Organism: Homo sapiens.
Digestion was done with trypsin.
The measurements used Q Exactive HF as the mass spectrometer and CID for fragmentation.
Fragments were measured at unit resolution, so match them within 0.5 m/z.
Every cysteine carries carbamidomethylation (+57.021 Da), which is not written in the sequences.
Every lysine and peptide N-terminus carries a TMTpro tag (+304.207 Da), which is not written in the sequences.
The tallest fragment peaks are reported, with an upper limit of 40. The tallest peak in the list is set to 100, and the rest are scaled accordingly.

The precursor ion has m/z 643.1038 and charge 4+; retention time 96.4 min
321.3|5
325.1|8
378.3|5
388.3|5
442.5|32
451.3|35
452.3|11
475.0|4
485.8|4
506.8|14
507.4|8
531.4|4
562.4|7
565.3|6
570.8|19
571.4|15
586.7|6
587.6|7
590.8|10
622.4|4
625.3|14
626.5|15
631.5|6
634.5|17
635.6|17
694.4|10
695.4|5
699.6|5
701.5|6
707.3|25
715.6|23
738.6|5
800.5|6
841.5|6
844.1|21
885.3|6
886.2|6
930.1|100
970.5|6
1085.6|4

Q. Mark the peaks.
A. 451.3: y1; 442.5: y2++; 506.8: y3++; 570.8: y4++; 635.6: y5++; 699.6: y6++; 800.5: y8++; 565.3: b2; 694.4: b3; 841.5: b4; 970.5: b5; 1085.6: b6; 715.6: b9++; 844.1: b11++; 626.5: y10+++ or y5-H2O++; 695.4: b3 iso1

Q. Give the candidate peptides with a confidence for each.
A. {"FIEFEDSQEQEKK": 0.99}

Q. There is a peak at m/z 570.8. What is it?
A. At m/z 570.8: y4++, corresponding to the last 4 residues (QEKK), charge 2+.

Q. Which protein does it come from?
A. C-Jun-amino-terminal kinase-interacting protein 4 (SPAG9, O60271), residues 103 to 115.

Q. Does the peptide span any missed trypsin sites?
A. The chain stayed uncut after K12, which makes 1.

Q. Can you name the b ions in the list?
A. b2, b3, b4, b5, b6, b9 and b11.